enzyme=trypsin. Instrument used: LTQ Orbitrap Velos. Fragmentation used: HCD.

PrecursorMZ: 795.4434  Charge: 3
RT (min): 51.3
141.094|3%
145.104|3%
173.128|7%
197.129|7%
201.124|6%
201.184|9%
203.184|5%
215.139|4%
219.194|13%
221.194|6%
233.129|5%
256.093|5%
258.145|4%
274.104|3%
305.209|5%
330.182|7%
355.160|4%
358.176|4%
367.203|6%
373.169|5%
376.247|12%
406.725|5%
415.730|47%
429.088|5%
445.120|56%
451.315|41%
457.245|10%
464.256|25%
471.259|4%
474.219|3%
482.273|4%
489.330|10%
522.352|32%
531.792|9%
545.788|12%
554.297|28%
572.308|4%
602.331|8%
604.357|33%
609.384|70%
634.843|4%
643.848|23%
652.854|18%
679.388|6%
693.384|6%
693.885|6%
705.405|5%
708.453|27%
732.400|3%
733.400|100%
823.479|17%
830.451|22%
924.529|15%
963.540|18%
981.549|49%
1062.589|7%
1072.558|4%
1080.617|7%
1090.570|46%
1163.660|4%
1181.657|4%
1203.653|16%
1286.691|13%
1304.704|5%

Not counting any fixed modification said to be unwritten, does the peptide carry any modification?
Yes, list an iTRAQ 8-plex tag on the N-terminus and an iTRAQ 8-plex tag on K17.

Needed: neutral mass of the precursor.
2383.308 Da, obtained as 3 × (m/z − 1.00728).

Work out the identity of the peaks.
733.400 = b4, 609.384 = y3, 981.549 = y7, 1090.570 = b7, 451.315 = y1, 604.357 = b3, 522.352 = y2, 708.453 = y4, 830.451 = b5, 963.540 = y7-H2O, 823.479 = y5, 1203.653 = b8, 924.529 = y6, 1286.691 = b9-H2O, 376.247 = b1, 489.330 = b2, 1080.617 = y8, 197.129 = int LT-H2O, 173.128 = int TV-CO, 201.124 = int TV, 305.209 = intact tag, 373.169 = int VGTD, 1304.704 = b9, 256.093 = int GTD-H2O, 705.405 = a4, 471.259 = int PPYL, 1181.657 = y9, 482.273 = y7-H2O++, 258.145 = int TVG, 1072.558 = b7-H2O, 358.176 = int PPY, 1163.660 = y9-H2O, 572.308 = int PPYLT, 215.139 = int LT, 274.104 = int GTD

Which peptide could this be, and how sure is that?
  [iTRAQ8plex]-ALDEPPYLTVGTDVSAK[iTRAQ8plex] (prob. 99%)